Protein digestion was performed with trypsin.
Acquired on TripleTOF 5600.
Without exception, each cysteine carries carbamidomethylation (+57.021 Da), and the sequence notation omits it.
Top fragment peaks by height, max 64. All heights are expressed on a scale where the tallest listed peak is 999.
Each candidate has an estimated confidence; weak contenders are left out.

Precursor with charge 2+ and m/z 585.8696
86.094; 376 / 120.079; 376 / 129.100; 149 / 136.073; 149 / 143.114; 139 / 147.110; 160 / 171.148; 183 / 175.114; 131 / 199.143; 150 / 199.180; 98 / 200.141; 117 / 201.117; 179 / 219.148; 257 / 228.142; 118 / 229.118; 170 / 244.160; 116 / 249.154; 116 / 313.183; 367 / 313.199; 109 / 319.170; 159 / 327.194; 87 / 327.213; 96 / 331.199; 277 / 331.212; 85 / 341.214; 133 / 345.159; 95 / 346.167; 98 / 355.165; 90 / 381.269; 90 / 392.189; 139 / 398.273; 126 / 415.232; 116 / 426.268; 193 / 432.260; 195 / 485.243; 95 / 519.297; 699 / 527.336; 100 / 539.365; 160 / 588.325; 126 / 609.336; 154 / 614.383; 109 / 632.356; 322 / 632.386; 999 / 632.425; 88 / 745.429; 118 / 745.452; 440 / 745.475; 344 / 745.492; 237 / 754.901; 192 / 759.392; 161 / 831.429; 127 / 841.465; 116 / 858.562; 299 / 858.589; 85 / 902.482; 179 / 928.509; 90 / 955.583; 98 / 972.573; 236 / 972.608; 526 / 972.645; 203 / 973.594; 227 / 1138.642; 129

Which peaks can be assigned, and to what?
319.170 -> y3; 432.260 -> y4; 519.297 -> y5; 745.452 -> y7; 972.573 -> y9; 199.143 -> b2; 313.183 -> b3; 426.268 -> b4; 539.365 -> b5; 415.232 -> y4-NH3; 171.148 -> a2; 398.273 -> a4; 341.214 -> internal NLL; 86.094 -> immonium L/I

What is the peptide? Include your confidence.
1) VVNLLLSLSGR | 0.99

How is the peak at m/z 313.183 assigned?
At m/z 313.183: b3, corresponding to the first 3 residues (VVN), charge 1+.

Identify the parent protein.
Protein Shroom2 (SHROOM2, Q13796), residues 1498 to 1508 (other genes whose proteins hold it: 2).

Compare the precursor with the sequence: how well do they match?
Referenced to the computed m/z of 585.8639, the error is +9.8 ppm.